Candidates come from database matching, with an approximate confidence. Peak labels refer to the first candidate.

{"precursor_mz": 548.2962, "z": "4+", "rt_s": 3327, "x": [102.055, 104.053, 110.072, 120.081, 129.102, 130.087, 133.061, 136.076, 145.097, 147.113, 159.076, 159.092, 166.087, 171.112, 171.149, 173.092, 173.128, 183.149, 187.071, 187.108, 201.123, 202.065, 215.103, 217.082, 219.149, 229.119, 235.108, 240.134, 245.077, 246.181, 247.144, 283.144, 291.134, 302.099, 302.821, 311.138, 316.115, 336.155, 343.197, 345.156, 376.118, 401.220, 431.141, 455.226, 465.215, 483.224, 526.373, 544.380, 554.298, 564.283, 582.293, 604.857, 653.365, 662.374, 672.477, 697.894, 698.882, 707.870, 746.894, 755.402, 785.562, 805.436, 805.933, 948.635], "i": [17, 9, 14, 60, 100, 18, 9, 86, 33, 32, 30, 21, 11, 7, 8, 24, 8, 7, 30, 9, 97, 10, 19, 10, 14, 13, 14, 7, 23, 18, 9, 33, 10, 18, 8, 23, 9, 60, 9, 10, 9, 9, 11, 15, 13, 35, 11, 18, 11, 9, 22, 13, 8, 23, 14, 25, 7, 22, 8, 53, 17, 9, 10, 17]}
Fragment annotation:
- 147.11: y1
- 246.18: y2
- 544.38: y5
- 672.48: y6
- 785.56: y7
- 604.86: y10²⁺
- 662.37: y11²⁺
- 697.89: y12²⁺
- 755.40: y13²⁺
- 173.09: b2
- 336.16: b3
- 483.22: b4
- 582.29: b5
- 129.10: y1-H2O
- 130.09: y1-NH3
- 653.37: y11-H2O²⁺
- 746.89: y13-NH3²⁺
- 465.22: b4-H2O
- 564.28: b5-H2O
- 145.10: a2
- 455.23: a4
- 554.30: a5
- 159.08: int(DA-CO)
- 187.07: int(DA)
- 187.11: int(VD-CO)
- 215.10: int(VD)
- 217.08: int(DE-CO)
- 219.15: int(FV-CO)
- 235.11: int(AY)
- 245.08: int(DE)
- 247.14: int(FV)
- 283.14: int(YF-CO)
- 302.10: int(DAD)
- 311.14: int(YF)
- 316.12: int(ADE)
- 376.12: int(DEM)
- 431.14: int(DADE)
- 102.06: immonium E
- 104.05: immonium M
- 120.08: immonium F
- 136.08: immonium Y
Best hit: TAYFVVDADEMYLKGKLVK, probability 99%
PTMs: none
Chemical formula: C102H160N22O29S
Precursor error: +5.2 ppm
Cleavages seen: 13 of 18
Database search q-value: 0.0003
Precursor neutral mass: 2189.156 Da

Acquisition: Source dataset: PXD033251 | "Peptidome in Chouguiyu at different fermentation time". The origin of the sample is Siniperca chuatsi. Sample details: material: fermented fish (Chouguiyu); treatment: spontaneous fermentation; time: 8 days fermentation; extract: peptide extract (0.01 M HCl, ethanol deproteinised). The samples were not digested with a protease. Spectra were acquired by HCD fragmentation; the instrument was Q Exactive HF.